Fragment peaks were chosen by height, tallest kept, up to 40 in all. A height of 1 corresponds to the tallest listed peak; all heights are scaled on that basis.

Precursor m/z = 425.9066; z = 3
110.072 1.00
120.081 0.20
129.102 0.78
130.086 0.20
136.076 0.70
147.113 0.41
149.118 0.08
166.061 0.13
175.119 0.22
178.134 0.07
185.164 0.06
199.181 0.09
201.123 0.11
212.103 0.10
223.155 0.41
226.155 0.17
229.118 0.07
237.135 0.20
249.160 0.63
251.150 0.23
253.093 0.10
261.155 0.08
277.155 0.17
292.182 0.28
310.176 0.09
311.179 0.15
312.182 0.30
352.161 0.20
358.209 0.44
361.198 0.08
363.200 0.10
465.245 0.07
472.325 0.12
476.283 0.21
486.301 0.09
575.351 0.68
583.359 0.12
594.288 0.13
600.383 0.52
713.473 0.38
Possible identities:
1. VHDLLDPKPNK [secure, 99%]
Formula: C57H94N16O17
Calculated monoisotopic mass: 1274.6983 Da
Error: -0.2 ppm
Intensity explained: 38%
Order not fixed by the main ion series: V1-H2, L5-D6
Peak annotations: 110.072 imm(H) | 129.102 y(1)-H2O | 130.086 y(1)-NH3 | 147.113 y(1) | 237.135 b(2) | 261.155 y(2) | 292.182 y(5)++ | 352.161 b(3) | 358.209 y(3) | 465.245 b(4) | 486.301 y(4) | 583.359 y(5)

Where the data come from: The sample is from Drosophila melanogaster. The peptides result from digestion with trypsin. The fragmentation method was HCD, and the measurements were made on Q Exactive.